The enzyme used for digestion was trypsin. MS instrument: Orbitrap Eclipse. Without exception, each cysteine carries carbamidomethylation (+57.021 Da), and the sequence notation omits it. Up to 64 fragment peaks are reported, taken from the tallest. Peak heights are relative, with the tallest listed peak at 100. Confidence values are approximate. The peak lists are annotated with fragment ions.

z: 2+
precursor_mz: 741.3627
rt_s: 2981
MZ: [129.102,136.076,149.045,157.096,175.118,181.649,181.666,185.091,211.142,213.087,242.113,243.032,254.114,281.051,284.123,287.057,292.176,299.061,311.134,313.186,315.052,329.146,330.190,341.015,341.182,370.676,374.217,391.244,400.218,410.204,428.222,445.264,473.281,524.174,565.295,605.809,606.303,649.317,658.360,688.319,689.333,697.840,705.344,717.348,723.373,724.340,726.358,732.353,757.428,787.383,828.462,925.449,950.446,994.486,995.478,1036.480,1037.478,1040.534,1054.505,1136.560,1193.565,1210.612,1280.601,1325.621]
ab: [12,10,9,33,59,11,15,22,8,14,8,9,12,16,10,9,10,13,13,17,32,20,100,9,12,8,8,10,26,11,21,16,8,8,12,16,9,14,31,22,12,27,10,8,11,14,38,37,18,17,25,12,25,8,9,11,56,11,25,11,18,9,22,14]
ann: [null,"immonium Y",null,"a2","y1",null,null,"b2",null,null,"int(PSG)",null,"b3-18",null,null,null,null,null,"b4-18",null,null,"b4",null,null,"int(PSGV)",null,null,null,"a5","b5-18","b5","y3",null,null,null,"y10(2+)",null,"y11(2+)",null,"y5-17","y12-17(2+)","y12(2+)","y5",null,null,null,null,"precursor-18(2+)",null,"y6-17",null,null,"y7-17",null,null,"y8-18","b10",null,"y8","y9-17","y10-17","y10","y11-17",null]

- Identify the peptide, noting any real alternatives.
  SPSGVSYVMENRR (99%)

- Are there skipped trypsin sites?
  1 missed, following R12.

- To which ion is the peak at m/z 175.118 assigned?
  At m/z 175.118: y1, corresponding to the last residue (R), charge 1+.